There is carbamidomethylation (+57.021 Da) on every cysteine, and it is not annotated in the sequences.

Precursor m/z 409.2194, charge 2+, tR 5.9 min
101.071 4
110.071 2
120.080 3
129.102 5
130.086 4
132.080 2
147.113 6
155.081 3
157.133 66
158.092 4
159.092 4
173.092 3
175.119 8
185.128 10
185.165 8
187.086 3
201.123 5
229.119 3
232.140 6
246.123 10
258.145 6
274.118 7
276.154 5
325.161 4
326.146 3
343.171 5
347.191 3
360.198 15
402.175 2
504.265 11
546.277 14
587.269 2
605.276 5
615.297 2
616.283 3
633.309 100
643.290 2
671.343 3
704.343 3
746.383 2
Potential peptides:
#1 AISWQGR [99%]
Modified residues: none; Chemical formula: C36H56N12O10; Precursor error: +0.0 ppm; Matched intensity: 74%; Bond coverage: 5 of 6; Observed mass: 816.424 Da; Stretches of unproven order: A1-I2
Peak assignments: y5 = 633.309 | a2 = 157.133 | y3 = 360.198 | y4 = 546.277 | b2 = 185.128 | int. SW-CO = 246.123 | y1 = 175.119 | int. SW = 274.118 | y2 = 232.140 | y3-NH3 = 343.171 | int. IS = 201.123 | Imm-W = 159.092 | y1-NH3 = 158.092 | Imm-Q = 101.071 | y5-NH3 = 616.283 | y5-H2O = 615.297 | int. SWQ = 402.175

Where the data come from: Cell lysates digested, peptides fractionated into many fractions (possibly stable isotope labelled), analysed by LC-MS/MS on an Orbitrap Fusion Lumos; reanalysed with MaxQuant. Sample details: material: cells. Digested with trypsin. Instrument: Orbitrap Fusion Lumos.